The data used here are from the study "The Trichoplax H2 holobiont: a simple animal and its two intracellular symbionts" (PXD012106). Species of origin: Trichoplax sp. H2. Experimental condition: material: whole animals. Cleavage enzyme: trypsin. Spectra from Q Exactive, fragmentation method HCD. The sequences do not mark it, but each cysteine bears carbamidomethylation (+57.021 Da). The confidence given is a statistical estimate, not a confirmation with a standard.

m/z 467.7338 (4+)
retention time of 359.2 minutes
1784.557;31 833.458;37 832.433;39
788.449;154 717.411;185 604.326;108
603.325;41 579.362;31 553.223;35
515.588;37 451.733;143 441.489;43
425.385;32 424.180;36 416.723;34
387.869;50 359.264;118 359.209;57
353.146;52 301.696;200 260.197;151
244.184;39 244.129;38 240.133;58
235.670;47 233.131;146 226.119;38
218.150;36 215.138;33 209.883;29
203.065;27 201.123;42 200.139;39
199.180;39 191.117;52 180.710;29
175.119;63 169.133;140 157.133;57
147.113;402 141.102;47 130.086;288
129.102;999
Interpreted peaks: 129.10 [y1-18], 130.09 [y1-17], 147.11 [y1], 233.13 [a2], 235.67 [y4-17^2+], 244.18 [y4^2+], 260.20 [y2], 301.70 [y5^2+], 359.21 [y6^2+], 359.26 [y3], 416.72 [y7^2+], 451.73 [precursor-64^4+], 717.41 [y6], 832.43 [y7]
Best candidate: M(ox)INDAEKFADDDKVLK
Confidence: probable, 90%
Lower-ranked matches: none
PTMs: oxidation on M1 | Molecular formula: C80H130N20O29S | Calculated monoisotopic mass: 1866.9033 Da | Bond coverage: 7 of 15 | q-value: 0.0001 | From protein: Endoplasmic reticulum chaperone BIP (TRIADDRAFT_63625, B3RNC0) | Position in protein: 542-557 | Precursor neutral mass: 1866.906 Da | Residues whose order the peaks leave open: M1-A9